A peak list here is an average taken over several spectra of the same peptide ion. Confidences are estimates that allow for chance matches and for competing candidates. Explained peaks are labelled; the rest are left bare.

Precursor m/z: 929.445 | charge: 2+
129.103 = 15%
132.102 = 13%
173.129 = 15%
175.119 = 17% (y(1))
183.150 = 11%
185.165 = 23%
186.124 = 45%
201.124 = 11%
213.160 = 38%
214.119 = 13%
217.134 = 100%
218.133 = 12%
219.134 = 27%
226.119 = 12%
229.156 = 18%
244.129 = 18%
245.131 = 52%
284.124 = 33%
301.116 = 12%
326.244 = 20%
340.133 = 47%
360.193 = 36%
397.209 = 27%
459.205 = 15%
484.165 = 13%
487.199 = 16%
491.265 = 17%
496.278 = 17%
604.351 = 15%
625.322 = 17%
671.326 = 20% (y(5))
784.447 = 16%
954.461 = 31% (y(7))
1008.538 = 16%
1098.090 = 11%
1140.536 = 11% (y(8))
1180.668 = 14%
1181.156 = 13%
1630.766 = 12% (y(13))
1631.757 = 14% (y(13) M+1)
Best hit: VQGTAFNWPWPDHFR (confidence 90%)
Modified residues: none; Calculated monoisotopic mass: 1856.8747 Da; Bonds covered: 5 of 14; Source protein: Glutamate-pyruvate aminotransferase AlaA (alaA, P0A959); Residues: 364-378; Stretches of unproven order: V1-Q2, G3-N7, P9-W10, P11-F14

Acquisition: Species: Escherichia coli. Fragmentation was carried out by HCD.